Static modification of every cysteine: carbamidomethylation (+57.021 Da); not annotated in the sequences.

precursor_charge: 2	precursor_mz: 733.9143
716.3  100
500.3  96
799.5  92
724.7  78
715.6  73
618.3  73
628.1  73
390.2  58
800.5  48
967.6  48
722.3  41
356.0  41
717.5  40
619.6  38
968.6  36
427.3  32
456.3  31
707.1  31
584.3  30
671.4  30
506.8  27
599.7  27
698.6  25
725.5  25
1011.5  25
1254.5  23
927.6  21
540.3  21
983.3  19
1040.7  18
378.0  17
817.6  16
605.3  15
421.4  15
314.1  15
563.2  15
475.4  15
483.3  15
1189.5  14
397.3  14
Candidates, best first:
- [Delta:H(2)C(2)]-SSIIIKPSDPVER, probability 35%
- none of these, probability 65%
Fragment ions: {"500.3": "y4", "799.5": "y7", "724.7": "prec-18(2+)", "800.5": "y7 iso1", "967.6": "b9", "968.6": "b9 iso1", "427.3": "b4", "927.6": "y8", "540.3": "b5", "1040.7": "y9", "314.1": "b3", "483.3": "y4-17"}

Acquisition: This one is from Homo sapiens. Recorded for this sample: strain: MCF-7; material: cells; extract: immunoprecipitate, in-gel trypsin digest. Proteolytic enzyme: trypsin. The fragment scans are low resolution (about ±0.5 m/z).